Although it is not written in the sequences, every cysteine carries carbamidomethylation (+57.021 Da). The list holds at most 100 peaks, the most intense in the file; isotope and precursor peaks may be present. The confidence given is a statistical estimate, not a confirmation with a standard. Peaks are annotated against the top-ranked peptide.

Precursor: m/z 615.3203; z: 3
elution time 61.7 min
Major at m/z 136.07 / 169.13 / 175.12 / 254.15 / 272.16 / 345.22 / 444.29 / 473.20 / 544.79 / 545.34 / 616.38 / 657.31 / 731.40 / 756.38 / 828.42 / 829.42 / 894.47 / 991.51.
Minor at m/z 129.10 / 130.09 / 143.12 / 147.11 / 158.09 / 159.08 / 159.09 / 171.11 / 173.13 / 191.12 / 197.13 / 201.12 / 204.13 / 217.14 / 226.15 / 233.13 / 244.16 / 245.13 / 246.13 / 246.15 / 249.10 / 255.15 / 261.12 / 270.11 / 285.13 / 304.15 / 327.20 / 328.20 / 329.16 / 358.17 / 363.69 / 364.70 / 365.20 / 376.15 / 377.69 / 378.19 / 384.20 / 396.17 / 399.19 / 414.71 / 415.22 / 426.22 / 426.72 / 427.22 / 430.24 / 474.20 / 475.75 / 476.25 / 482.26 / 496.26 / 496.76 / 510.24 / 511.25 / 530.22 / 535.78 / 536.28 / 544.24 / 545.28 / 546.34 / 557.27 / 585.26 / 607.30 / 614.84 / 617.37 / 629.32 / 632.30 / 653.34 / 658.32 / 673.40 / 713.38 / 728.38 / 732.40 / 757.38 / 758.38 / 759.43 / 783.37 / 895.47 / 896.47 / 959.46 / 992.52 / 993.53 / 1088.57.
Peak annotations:
ion	m/z
y1	175.12
y2	246.15
y3	345.22
y4	444.29
y5	545.34
y7	731.40
y8	894.47
y9	991.51
y9^2	496.26
y10	1088.57
y10^2	544.79
b2	245.13
b4	510.24
b5	657.31
b5^2	329.16
b6	756.38
b7^2	427.22
b8^2	475.75
y1-17	158.09
y3-17	328.20
y10-18^2	535.78
a2	217.14
a4	482.26
a5	629.32
a6	728.38
VA-28 internal	143.12
VP-28 internal	169.13
VA internal	171.11
TV-28 internal	173.13
VP internal	197.13
TV internal	201.12
PY-28 internal	233.13
PY internal	261.12
HF internal	285.13
PPY internal	358.17
PYD internal	376.15
HFV internal	384.20
PPYD internal	473.20
PPYDA internal	544.24
imm Y	136.07
PPYD internal isotope	474.20
b8^2 isotope	476.25
y9^2 isotope	496.76
b4 isotope	511.25
y10-18^2 isotope	536.28
y5 isotope	546.34
b5 isotope	658.32
y7 isotope	732.40
b6 isotope	757.38
b6 2nd isotope	758.38
y8 isotope	895.47
y8 2nd isotope	896.47
y9 isotope	992.52
y9 2nd isotope	993.53
Peptide matches: {"MLQHFVPPYDATVVAR": "almost certain, 99%"}
Calculated mass: 1842.9451 Da; Precursor error: -3.3 ppm; Matched intensity: 56%; Bonds covered: 12 of 15; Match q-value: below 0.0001; Source protein: Glutamyl-tRNA(Gln) amidotransferase subunit A (gatA, A0A0K2GG32); Position in protein: 95-110; Organism: Nitrospira moscoviensis; Measured neutral mass: 1842.939 Da
Probable second peptide in the scan: ASIMPVSDWPK, 2+, precursor 615.81. Ions: y1 147.11, b2 159.08, y2 244.16, b3 272.16, y3 430.24, y5 632.30, y7 828.42, y8 959.46

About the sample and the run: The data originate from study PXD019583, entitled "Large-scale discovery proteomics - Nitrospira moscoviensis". Organism(s): Nitrospira moscoviensis. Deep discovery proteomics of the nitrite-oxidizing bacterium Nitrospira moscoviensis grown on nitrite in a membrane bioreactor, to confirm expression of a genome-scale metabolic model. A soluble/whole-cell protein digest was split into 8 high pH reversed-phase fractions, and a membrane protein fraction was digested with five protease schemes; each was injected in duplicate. Conditions of this sample: run type: fraction series; strain: M-1; genome: NZ_CP011801.1; material: cells; medium: NOB mineral salts medium with nitrite; setting: membrane bioreactor, steady state; extract: soluble protein fraction, high pH reversed-phase fractionated; fraction: high pH fraction 6. The proteins underwent trypsin digestion. Acquisition was done on Q Exactive.